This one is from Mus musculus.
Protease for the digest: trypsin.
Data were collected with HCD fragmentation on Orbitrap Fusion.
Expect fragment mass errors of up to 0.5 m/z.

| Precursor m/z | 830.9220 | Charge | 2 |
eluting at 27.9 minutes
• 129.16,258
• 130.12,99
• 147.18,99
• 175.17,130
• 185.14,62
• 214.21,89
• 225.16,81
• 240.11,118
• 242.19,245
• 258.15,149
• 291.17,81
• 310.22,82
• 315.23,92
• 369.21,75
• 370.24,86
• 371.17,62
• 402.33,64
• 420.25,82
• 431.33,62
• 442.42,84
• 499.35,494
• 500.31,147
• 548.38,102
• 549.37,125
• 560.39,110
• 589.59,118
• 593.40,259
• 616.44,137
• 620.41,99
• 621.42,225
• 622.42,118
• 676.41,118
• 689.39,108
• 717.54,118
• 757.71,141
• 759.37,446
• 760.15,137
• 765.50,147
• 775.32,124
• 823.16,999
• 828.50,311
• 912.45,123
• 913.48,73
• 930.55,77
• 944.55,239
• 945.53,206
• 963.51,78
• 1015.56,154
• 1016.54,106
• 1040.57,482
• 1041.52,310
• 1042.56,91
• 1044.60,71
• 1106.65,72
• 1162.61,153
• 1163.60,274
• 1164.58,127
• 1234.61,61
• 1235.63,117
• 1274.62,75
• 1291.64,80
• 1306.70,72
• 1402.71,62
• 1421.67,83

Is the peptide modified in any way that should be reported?
Negative.

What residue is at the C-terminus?
Lysine [K].

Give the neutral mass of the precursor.
1659.829 Da, i.e. (m/z − 1.00728) × 2.

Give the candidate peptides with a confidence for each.
IQQEFAGPTEHIYK
Match confidence: 0.99

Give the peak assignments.
y1-H2O 129.16
y1 147.18
a2 214.21
b2-NH3 225.16
b2 242.19
y2 310.22
b3 370.24
b4 499.35
b4 isotope 500.31
y4 560.39
b12²⁺ 676.41
y5 689.39
y8 944.55
y9 1015.56
y9 isotope 1016.54
y10 1162.61
y11-NH3 1274.62
y11 1291.64
y12-NH3 1402.71